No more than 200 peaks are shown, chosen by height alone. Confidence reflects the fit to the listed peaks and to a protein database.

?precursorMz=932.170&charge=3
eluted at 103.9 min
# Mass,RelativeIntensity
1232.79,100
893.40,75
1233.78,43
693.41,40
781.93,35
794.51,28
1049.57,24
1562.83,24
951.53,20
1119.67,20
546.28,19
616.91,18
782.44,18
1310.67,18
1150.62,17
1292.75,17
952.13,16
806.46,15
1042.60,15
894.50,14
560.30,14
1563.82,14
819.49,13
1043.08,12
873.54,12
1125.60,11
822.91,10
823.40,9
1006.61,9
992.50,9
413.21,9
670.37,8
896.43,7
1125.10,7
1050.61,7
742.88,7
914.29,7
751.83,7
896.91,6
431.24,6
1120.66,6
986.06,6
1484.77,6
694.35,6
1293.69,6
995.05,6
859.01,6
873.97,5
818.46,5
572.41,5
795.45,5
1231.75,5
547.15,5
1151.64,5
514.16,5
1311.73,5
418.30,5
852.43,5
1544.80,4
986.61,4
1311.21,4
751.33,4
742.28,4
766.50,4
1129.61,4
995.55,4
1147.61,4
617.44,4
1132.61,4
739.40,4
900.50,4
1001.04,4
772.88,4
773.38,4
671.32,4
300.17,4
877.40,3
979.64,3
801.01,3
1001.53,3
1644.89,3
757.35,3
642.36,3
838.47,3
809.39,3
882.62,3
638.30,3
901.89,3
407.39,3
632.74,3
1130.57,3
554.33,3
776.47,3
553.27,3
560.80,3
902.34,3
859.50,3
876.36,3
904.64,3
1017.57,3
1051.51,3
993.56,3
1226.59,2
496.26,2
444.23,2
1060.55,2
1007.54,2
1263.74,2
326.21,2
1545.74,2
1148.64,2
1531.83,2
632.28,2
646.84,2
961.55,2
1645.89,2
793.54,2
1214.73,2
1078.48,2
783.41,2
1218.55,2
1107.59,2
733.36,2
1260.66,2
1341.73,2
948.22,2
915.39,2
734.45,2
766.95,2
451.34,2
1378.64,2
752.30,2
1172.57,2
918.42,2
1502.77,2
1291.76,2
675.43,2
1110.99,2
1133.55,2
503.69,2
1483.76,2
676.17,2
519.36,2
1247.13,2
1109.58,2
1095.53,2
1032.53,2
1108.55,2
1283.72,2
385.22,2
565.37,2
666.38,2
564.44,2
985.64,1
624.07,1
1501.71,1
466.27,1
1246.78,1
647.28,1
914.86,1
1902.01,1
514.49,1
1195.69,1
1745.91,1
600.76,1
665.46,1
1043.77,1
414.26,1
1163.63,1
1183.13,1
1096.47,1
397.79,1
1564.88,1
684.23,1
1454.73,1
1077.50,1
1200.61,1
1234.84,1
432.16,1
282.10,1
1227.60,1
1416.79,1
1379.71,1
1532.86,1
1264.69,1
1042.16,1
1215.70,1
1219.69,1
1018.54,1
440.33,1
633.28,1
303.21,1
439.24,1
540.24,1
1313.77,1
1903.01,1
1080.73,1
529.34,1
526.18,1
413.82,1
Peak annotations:
mz,ion
431.24,y3
546.28,y4
806.46,y6
893.40,y7
992.50,y8
1049.57,y9
1150.62,y10
1263.74,y11
1562.83,y14
781.93,y14²⁺
838.47,y15²⁺
1001.04,y18²⁺
418.30,b1
794.51,b4
1006.61,b6
1119.67,b7
560.30,b7²⁺
1232.79,b8
616.91,b8²⁺
1531.83,b11
1644.89,b12
822.91,b12²⁺
951.53,b15²⁺
995.05,b16²⁺
1310.67,b21²⁺
413.21,y3-H2O
1132.61,y10-H2O
1544.80,y14-H2O
776.47,b4-H2O
1214.73,b8-H2O
693.41,y5 or b3
873.54,b13²⁺ or b5-H2O
1042.60,b17-H2O²⁺ or y19-H2O²⁺
432.16,y3 isotope
547.15,y4 isotope
795.45,b4 isotope
894.50,y7 isotope
993.56,y8 isotope
1007.54,b6 isotope
1050.61,y9 isotope
1120.66,b7 isotope
1133.55,y10-H2O isotope
1151.64,y10 isotope
1215.70,b8-H2O isotope
1233.78,b8 isotope
1264.69,y11 isotope
1532.86,b11 isotope
1563.82,y14 isotope
1645.89,b12 isotope
Possible sequences:
1. (tmtpro)-IQFTPDLLPSDITGVSIFDQQR, probability 99%
Modifications: a TMTpro tag on the N-terminus
Elemental formula: C120[13C]7H201N29[15N]2O39
Calculated monoisotopic mass: 2793.4874 Da
Cleavages seen: 14 of 21
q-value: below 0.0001
Protein: MoxR-like ATPase (KY5_2074, A0A291Q658)
Taxon: Streptomyces formicae
Measured neutral mass: 2793.488 Da
Residues whose order the peaks leave open: Q2-T4, P5-D6, P9-D11, I17-F18

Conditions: Sample from Streptomyces formicae. Experimental condition: material: whole-cell biomass; medium: SFM agar; time: 5 days growth. The proteins underwent trypsin digestion. Spectra were recorded on Orbitrap Eclipse using CID fragmentation. Fragments were measured at unit resolution, so match them within 0.5 m/z.